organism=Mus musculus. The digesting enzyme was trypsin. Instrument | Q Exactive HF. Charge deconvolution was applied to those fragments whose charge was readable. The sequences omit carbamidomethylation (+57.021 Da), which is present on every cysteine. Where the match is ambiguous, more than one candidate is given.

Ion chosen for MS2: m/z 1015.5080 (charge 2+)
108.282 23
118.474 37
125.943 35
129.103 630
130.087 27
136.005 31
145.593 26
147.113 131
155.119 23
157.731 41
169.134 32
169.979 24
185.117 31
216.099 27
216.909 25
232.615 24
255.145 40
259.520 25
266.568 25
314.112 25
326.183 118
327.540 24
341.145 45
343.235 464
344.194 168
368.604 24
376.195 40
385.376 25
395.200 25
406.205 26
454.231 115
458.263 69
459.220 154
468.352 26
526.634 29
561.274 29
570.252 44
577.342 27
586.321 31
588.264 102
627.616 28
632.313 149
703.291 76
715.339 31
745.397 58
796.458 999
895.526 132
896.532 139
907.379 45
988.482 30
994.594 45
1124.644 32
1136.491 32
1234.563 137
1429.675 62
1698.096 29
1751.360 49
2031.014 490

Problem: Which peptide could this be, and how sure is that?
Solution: GSKADEDGFEVVPIQDPVK
ID confidence: confident, 99%

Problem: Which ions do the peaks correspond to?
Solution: 147.113: y_1 +K, 343.235: y_3 +PV, 458.263: y_4 +D, 586.321: y_5 +Q, 796.458: y_7 +PI, 895.526: y_8 +V, 994.594: y_9 +V, 344.194: b_4, 459.220: b_5 +D, 588.264: b_6 +E, 703.291: b_7 +D, 907.379: b_9 +GF, 1234.563: b_12 +EVV, 129.103: y_1-18, 130.087: y_1-17, 255.145: b_3-18, 326.183: b_4-18, 570.252: b_6-18, 341.145: int QDP, 454.231: int PIQD, 896.532: y_8 M+1

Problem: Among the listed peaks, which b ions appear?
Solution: b4, b5, b6, b7, b9 and b12.

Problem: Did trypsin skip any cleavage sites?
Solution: missed=1; after K3.

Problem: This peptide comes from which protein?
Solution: pre-rRNA 2'-O-ribose RNA methyltransferase FTSJ3 (Ftsj3, Q9DBE9), residues 632 to 650.

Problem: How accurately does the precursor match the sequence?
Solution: The error is +0.5 ppm relative to the theoretical m/z of 1015.5075.